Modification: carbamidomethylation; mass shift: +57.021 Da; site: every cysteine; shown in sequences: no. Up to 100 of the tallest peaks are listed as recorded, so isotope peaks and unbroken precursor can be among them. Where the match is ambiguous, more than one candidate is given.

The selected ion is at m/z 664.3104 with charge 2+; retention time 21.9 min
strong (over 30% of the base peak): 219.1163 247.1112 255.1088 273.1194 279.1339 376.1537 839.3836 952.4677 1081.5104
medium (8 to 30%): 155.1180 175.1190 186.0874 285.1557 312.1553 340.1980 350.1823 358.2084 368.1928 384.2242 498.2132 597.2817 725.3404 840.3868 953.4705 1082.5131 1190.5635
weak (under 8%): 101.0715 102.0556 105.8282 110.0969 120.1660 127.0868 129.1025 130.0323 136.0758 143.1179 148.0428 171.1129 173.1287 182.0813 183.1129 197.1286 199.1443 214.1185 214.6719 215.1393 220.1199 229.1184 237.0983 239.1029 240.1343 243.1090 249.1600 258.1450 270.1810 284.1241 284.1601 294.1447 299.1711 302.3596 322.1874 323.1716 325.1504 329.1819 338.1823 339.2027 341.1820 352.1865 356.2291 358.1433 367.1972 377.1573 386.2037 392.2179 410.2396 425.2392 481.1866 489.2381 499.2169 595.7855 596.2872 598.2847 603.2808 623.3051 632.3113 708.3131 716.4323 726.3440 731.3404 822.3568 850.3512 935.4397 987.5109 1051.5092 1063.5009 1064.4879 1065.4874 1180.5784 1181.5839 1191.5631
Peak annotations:
219.1163 → a2
1081.5104 → y8
839.3836 → y6
952.4677 → y7
376.1537 → b3
247.1112 → b2
498.2132 → y3
1082.5131 → y8 M+1
597.2817 → y4
725.3404 → y5
953.4705 → y7 M+1
312.1553 → b3-CH4SO
840.3868 → y6 M+1
175.1190 → y1
338.1823 → y2
183.1129 → b2-CH4SO
1064.4879 → y8-NH3
136.0758 → imm Y
1063.5009 → y8-H2O
1180.5784 → y9
822.3568 → y6-NH3
726.3440 → y5 M+1
377.1573 → b3 M+1
708.3131 → y5-NH3
220.1199 → a2 M+1
243.1090 → internal-NQ
499.2169 → y3 M+1
489.2381 → b4
481.1866 → y3-NH3
598.2847 → y4 M+1
102.0556 → imm E
935.4397 → y7-NH3
358.1433 → b3-H2O
632.3113 → prec-CH4SO(2+)
101.0715 → imm Q
1065.4874 → y8-NH3 M+1
1181.5839 → y9 M+1
425.2392 → b4-CH4SO
229.1184 → internal-VE
603.2808 → b5
731.3404 → b6
Sequences that fit:
#1 M[Oxidation]VELNQVCYR, probability 99%
Mods: oxidation on M1
Chemical formula: C55H90N16O18S2
Calculated monoisotopic mass: 1326.6060 Da
Precursor error: +0.2 ppm
Matched intensity: 52%
Bonds covered: 9 of 9
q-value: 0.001
Neutral mass: 1326.606 Da

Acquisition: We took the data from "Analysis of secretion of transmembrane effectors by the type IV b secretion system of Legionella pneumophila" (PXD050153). Material from Legionella pneumophila was analysed. The peptides result from digestion with trypsin. The peptide ions were fragmented by HCD; the mass spectrometer was Q Exactive.